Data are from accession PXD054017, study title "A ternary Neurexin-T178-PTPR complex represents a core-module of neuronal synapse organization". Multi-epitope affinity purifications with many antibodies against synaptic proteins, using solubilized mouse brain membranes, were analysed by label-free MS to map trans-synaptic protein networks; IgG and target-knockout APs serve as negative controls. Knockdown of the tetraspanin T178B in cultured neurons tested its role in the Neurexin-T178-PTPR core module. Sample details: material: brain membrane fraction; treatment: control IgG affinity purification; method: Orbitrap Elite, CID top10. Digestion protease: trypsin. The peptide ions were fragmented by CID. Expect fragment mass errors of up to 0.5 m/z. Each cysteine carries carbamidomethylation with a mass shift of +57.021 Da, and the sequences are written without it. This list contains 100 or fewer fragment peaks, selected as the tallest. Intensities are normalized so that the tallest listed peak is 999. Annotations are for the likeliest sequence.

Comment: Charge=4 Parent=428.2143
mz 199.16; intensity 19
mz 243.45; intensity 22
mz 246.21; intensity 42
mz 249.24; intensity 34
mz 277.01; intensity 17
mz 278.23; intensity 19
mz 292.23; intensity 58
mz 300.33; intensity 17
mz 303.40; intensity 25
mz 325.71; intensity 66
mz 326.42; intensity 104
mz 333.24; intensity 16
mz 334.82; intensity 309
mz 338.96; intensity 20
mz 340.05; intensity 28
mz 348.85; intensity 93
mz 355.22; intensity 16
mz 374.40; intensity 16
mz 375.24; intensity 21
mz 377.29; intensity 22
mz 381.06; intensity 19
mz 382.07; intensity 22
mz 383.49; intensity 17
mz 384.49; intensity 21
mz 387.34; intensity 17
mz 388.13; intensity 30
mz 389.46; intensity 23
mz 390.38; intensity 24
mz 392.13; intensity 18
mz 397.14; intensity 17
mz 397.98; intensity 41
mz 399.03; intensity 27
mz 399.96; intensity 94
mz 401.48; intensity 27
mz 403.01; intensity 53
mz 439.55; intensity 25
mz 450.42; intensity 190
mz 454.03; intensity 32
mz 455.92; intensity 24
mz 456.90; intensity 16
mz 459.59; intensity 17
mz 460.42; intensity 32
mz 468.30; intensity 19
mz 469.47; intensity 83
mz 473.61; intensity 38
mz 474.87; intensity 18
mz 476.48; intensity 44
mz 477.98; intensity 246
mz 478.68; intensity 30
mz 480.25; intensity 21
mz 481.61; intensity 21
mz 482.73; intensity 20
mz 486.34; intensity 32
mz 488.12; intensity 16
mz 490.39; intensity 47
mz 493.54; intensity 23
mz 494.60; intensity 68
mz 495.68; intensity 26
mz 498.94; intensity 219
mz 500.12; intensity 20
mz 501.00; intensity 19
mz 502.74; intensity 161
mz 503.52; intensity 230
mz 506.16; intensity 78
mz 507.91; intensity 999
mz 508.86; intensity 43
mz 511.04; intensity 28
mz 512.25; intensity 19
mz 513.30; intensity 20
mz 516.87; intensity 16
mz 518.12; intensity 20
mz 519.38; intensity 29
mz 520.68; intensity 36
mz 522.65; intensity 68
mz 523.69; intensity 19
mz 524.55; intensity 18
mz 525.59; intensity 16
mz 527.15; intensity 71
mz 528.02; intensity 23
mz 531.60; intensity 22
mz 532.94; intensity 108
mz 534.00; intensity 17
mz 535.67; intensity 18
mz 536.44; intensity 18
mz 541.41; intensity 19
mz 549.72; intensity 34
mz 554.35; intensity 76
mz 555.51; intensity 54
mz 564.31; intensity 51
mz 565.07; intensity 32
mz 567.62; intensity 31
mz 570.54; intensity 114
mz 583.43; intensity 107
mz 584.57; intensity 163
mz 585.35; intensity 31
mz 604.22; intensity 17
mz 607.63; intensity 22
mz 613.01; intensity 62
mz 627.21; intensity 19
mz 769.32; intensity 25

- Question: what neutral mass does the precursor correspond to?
  A neutral mass of 1708.828 Da follows from (m/z − 1.00728) × 4.

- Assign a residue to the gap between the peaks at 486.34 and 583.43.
  It works out to 97.09, which fits proline (P) (residue mass 97.05).

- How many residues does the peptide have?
  The peptide is 15 residues long.

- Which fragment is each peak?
  246.21 -> y(2), 375.24 -> y(3), 399.96 -> y(7)^2, 450.42 -> y(8)^2, 507.91 -> y(9)^2, 486.34 -> b(4), 583.43 -> b(5), 348.85 -> b(6)^2, 498.94 -> y(9)-H2O^2

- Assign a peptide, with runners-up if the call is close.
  {"IKDEPIDTGNHDEVK": 0.99}

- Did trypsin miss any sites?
  Yes, 1; the enzyme did not cut after K2.